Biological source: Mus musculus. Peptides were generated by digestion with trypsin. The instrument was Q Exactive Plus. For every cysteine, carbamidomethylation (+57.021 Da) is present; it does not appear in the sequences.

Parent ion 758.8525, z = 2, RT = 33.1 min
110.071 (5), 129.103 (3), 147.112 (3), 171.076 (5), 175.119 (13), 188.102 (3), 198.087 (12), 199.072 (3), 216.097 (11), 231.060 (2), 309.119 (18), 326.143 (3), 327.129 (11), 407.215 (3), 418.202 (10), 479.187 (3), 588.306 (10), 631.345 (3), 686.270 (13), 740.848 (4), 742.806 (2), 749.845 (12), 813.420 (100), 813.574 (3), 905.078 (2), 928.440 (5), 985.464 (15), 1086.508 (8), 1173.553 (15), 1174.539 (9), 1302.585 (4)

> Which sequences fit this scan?
QSQSTGDPQGLQDR [0.99]

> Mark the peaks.
175.119 (y1), 418.202 (y3), 588.306 (y5), 813.420 (y7), 407.215 (y7^2), 928.440 (y8), 985.464 (y9), 1086.508 (y10), 1173.553 (y11), 216.097 (b2), 198.087 (b2-H2O), 199.072 (b2-NH3), 326.143 (b3-H2O), 327.129 (b3-NH3), 686.270 (b7-H2O), 188.102 (a2), 749.845 (parent-H2O^2)

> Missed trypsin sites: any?
Missed cleavages: none.

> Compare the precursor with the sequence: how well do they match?
Expected m/z 758.8530; deviation -0.6 ppm.

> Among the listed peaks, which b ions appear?
b2.